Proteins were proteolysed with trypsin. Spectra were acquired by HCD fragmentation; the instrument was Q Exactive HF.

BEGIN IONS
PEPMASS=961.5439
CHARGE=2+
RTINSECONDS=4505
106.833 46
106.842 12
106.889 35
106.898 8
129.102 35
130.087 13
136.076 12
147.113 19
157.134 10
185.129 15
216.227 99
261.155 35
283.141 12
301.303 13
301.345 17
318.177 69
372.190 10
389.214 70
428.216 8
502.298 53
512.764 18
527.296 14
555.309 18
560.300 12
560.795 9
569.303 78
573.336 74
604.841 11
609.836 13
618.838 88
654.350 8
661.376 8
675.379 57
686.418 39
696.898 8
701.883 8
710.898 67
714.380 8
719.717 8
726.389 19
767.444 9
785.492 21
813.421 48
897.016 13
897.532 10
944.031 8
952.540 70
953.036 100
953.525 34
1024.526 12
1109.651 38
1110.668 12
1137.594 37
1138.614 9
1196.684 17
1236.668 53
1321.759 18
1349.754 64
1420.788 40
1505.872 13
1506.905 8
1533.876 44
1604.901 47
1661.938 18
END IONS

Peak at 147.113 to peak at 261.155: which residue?
The gap comes to 114.042. The residue that fits is asparagine (N), residue mass 114.043.

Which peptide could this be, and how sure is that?
ELQRQASPNIVIALAGNK (confident)

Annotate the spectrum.
129.102 -> y1-H2O; 130.087 -> y1-NH3; 147.113 -> y1; 157.134 -> internal-IA-CO; 185.129 -> internal-IA; 261.155 -> y2; 318.177 -> y3; 372.190 -> y4-NH3; 389.214 -> y4; 502.298 -> y5; 512.764 -> b9++; 527.296 -> b4; 560.300 -> b10-H2O++; 560.795 -> b10-NH3++; 569.303 -> b10++; 573.336 -> y6; 609.836 -> b11-H2O++; 618.838 -> b11++; 675.379 -> b12++; 686.418 -> y7; 710.898 -> b13++; 726.389 -> b6; 767.444 -> b14++; 785.492 -> y8; 813.421 -> b7; 897.016 -> y17++; 952.540 -> p-H2O++; 953.036 -> p-NH3++; 1024.526 -> b9; 1137.594 -> b10; 1196.684 -> y12; 1236.668 -> b11; 1321.759 -> a12; 1349.754 -> b12; 1420.788 -> b13; 1505.872 -> a14; 1533.876 -> b14; 1604.901 -> b15; 1661.938 -> b16